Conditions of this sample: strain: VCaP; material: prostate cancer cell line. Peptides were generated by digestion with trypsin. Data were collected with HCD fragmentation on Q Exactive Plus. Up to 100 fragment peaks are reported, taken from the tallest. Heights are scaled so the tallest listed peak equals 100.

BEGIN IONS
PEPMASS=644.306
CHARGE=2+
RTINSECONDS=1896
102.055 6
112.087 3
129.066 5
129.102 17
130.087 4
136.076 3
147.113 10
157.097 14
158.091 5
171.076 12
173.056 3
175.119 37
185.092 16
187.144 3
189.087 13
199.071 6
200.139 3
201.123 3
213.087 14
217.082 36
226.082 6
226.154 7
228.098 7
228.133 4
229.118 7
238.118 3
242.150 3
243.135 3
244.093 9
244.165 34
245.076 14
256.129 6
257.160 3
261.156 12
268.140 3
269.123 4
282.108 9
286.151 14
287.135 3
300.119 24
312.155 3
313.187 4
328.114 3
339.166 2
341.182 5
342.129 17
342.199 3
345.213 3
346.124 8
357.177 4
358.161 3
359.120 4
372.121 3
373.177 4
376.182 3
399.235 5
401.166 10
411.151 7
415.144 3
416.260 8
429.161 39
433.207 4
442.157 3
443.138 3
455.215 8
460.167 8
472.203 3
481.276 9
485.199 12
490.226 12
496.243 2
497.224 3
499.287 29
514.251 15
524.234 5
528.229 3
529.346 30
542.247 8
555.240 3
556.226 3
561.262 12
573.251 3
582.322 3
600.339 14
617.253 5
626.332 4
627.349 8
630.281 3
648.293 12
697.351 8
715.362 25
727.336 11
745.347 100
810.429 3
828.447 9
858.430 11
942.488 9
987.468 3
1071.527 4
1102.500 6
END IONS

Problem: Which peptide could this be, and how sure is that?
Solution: TDENIDTPGTPK 99%

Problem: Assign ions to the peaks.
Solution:
102.055	Imm-E
129.102	y1-H2O+
130.087	y1-NH3+
147.113	y1+
189.087	a2+
199.071	b2-H2O+
217.082	b2+
226.154	y2-H2O+
238.118	internal TPG-H2O
244.165	y2+
256.129	internal TPG
328.114	b3-H2O+
339.166	internal ENI-H2O
345.213	y3+
346.124	b3+
357.177	internal ENI
359.120	internal DEN
442.157	b4-H2O+
443.138	b4-NH3+
460.167	b4+
472.203	internal DENI
481.276	y5-H2O+
499.287	y5+
555.240	b5-H2O+
556.226	b5-NH3+
573.251	b5+
582.322	y6-H2O+
600.339	y6+
697.351	y7-H2O+
715.362	y7+
810.429	y8-H2O+
828.447	y8+
942.488	y9+
1071.527	y10+

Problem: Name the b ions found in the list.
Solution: b2, b3, b4 and b5.